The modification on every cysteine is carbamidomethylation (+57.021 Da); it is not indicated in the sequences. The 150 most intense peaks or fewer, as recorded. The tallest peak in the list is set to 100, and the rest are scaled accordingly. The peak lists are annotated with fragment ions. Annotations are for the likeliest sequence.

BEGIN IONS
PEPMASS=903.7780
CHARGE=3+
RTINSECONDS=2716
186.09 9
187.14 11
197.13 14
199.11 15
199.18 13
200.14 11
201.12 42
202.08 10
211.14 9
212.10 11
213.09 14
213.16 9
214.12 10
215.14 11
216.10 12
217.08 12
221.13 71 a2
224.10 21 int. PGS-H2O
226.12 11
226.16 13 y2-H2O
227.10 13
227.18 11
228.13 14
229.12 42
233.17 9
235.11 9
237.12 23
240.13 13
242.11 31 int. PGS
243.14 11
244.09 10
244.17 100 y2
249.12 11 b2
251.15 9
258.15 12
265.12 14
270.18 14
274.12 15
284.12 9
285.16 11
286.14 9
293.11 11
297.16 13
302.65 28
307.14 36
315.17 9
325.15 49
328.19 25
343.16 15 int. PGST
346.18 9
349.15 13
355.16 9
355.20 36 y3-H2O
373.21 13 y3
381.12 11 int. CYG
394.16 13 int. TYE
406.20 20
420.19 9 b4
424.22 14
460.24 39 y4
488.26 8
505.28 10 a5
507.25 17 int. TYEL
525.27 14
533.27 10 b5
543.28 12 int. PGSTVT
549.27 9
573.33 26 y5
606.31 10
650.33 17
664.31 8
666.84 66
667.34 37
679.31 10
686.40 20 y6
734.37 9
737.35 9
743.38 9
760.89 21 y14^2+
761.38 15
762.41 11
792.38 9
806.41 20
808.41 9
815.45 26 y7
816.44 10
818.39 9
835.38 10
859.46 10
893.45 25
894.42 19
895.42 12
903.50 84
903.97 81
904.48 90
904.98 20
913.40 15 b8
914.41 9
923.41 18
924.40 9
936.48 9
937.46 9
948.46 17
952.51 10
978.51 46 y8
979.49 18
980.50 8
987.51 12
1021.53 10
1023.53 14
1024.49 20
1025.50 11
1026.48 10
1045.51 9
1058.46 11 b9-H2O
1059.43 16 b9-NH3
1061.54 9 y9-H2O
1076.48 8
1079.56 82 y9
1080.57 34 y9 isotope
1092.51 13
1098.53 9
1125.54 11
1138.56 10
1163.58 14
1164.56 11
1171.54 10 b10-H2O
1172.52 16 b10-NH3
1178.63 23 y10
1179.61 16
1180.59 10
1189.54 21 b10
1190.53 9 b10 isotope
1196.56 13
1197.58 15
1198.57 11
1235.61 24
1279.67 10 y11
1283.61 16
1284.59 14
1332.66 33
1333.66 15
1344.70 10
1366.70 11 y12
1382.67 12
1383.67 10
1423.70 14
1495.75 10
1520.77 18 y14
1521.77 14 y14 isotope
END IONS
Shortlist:
* FTNGICYGYLPGSTVTYELLSEPK (high)
Matched intensity: 32%
Backbone bonds with an ion: 16 of 23
Organism: Echinococcus multilocularis
Measured neutral mass: 2708.312 Da
Order taken from the database: F1-T2, N3-G4, C6-G8, Y9-L10, P11-G12, P23-K24

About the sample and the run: Derived from Echinococcus multilocularis. Recorded for this sample: material: metacestode vesicle tissue; method: nanoLC C18, Q Exactive, data-dependent label-free. Digestion: trypsin. The method of fragmentation was HCD.